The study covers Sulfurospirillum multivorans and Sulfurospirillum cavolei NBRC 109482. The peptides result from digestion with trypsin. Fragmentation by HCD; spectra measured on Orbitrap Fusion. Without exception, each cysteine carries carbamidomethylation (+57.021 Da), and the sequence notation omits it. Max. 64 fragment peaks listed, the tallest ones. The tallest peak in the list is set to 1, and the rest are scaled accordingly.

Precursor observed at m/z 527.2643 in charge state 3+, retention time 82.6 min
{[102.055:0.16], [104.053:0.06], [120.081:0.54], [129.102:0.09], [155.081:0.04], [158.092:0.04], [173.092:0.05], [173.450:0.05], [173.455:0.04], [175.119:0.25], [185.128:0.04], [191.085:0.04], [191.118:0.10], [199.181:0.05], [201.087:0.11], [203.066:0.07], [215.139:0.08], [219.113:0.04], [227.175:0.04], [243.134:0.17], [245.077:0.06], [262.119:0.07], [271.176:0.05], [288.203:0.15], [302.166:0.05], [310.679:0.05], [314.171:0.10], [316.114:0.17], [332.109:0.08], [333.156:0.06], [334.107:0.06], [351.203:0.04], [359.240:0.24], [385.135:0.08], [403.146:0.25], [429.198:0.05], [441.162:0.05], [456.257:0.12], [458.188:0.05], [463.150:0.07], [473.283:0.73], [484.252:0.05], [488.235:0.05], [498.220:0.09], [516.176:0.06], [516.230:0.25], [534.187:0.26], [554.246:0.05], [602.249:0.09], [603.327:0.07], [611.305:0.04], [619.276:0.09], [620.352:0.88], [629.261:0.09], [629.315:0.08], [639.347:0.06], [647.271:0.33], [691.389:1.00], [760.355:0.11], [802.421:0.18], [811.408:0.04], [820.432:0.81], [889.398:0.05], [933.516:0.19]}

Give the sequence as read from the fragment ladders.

Precursor: m/z 527.2643; charge: 3+; neutral mass: 1578.771 Da.

y series, C-terminal end first, starting from the mass of water plus a proton (19.018):
y1 175.119: +156.101 = R
y2 288.203: +113.084 = L/I
y3 359.240: +71.037 = A
y4 473.283: +114.043 = N
y5 620.352: +147.069 = F
y6 691.389: +71.037 = A
y7 820.432: +129.043 = E
y8 933.516: +113.084 = L/I
Beyond the last y ion, up to the whole peptide (MH+): 646.26 = an unresolved gap

With a proton (1.007) as the starting point, the b ladder from the N-terminus reads:
b? 334.107: +333.100 = a mass that would fit M(+15.99) + W
b? 463.150: +129.043 = E
b? 534.187: +71.037 = A
b? 647.271: +113.084 = L/I
b? 760.355: +113.084 = L/I
b? 889.398: +129.043 = E

Reading, N- to C-terminus: (333.100 Da)EALLEAFNALR (unresolved stretches are given as masses). L = Leu or Ile.

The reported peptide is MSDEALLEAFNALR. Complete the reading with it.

MSD accounts for the 333.100 gap (calc. 333.099).
The whole peptide comes to 1578.771 Da, against 1578.771 measured.

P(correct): 99%
Fragment matches: {"102.055": "imm E", "104.053": "imm M", "120.081": "imm F", "158.092": "y1-17", "173.092": "internal EA-28", "175.119": "y1", "185.128": "internal AL", "191.085": "a2", "191.118": "internal AF-28", "199.181": "internal LL-28", "201.087": "internal EA", "203.066": "internal SD", "215.139": "internal LE-28", "219.113": "internal AF", "227.175": "internal LL", "243.134": "internal LE", "245.077": "internal DE", "262.119": "internal FN", "271.176": "y2-17", "288.203": "y2", "302.166": "y5-17^2", "310.679": "y5^2", "314.171": "internal EAL", "316.114": "internal DEA", "332.109": "internal SDE", "333.156": "internal AFN", "334.107": "b3", "359.240": "y3", "403.146": "internal SDEA", "429.198": "internal DEAL", "456.257": "y4-17", "463.150": "b4", "473.283": "y4", "516.176": "b5-18", "534.187": "b5", "603.327": "y5-17", "619.276": "a6", "620.352": "y5", "629.261": "b6-18", "647.271": "b6", "691.389": "y6", "760.355": "b7", "802.421": "y7-18", "820.432": "y7", "889.398": "b8", "933.516": "y8"}